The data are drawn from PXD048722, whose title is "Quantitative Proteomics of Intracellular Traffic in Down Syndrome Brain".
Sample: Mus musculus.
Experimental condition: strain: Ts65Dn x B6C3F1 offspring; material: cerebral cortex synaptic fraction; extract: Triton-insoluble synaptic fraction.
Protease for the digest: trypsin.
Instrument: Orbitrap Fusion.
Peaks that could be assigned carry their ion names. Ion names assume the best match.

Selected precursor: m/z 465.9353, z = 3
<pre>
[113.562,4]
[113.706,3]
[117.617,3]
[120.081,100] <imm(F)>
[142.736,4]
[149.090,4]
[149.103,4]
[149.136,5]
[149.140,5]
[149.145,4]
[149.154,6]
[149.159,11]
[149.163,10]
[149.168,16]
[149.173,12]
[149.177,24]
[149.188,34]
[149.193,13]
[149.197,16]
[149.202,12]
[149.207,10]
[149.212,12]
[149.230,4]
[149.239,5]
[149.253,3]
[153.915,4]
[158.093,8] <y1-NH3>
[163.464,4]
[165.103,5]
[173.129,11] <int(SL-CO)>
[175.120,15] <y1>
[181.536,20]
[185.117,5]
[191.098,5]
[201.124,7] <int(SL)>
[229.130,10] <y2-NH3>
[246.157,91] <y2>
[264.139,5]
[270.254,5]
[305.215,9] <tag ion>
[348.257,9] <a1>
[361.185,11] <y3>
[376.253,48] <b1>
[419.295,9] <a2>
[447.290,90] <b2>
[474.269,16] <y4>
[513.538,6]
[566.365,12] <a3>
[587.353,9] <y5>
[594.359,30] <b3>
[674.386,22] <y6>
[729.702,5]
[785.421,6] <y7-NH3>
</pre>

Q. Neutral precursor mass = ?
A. Neutral mass = 3 × (m/z − 1.00728) = 1394.784 Da.

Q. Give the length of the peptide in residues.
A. Length: 10 residues.

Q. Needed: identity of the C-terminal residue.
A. Arginine (R)

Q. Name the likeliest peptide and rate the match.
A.
1. [+304.2071]-AAFQSLLDAR [99%]

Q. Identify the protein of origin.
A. COMM domain-containing protein 3 (Commd3, Q63829), residues 31 to 40.

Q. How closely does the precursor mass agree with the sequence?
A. theoretical_mz=465.9354; error=-0.1 ppm.